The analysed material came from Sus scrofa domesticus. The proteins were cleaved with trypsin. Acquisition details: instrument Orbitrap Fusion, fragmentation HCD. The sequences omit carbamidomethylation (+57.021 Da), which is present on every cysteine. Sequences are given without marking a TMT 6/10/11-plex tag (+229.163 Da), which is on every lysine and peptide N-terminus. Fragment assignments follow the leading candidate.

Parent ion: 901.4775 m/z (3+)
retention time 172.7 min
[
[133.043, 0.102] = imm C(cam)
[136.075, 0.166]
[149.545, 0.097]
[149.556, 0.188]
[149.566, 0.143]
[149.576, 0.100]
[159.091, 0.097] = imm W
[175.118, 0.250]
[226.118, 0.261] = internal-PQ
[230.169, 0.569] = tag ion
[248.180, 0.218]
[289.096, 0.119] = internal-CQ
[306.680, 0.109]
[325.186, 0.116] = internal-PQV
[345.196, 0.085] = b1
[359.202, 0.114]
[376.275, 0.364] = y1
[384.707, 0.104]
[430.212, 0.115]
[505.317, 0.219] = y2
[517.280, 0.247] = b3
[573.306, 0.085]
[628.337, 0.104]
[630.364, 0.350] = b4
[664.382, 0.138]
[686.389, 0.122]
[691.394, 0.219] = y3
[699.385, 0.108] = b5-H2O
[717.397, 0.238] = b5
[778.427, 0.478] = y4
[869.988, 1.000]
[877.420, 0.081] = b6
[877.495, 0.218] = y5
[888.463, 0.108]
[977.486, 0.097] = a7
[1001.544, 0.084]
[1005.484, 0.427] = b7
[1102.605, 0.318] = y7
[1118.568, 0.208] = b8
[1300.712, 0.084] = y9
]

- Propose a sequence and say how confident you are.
  DATLSCQIIGNPTPQVSWEK (confidence 0.99)

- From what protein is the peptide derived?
  Obscurin (OBSCN, A0A8W4FKS7), residues 25 to 44; it is shared, with other genes numbering 1.

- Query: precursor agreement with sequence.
  The calculated m/z equals 901.4790; accordingly, the error equals -1.6 ppm.

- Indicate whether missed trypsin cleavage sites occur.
  No missed cleavages.